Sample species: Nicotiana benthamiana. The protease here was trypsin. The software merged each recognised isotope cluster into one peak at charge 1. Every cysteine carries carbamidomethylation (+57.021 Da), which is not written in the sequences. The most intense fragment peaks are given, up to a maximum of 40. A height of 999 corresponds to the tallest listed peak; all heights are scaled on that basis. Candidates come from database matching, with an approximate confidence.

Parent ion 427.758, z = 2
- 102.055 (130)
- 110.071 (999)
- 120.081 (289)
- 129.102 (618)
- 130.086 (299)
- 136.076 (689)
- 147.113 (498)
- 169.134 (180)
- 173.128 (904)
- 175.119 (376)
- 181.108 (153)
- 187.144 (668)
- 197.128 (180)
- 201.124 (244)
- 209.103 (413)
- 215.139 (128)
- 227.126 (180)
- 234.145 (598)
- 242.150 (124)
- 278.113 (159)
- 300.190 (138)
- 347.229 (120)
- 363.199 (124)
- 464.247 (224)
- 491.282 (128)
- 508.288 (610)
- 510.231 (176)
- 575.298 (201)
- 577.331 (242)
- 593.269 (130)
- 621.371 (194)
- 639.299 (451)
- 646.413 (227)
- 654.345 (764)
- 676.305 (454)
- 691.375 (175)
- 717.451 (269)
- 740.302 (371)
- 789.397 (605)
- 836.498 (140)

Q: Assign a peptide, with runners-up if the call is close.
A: HASVLISK
Estimated probability: 95%

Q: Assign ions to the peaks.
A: 147.11 [y_1]; 234.15 [y_2]; 347.23 [y_3]; 646.41 [y_6]; 717.45 [y_7]; 209.10 [b_2]; 508.29 [b_5]; 621.37 [b_6]; 129.10 [y_1-H2O]; 130.09 [y_1-NH3]; 181.11 [a_2]; 300.19 [SVL internal]; 110.07 [imm H]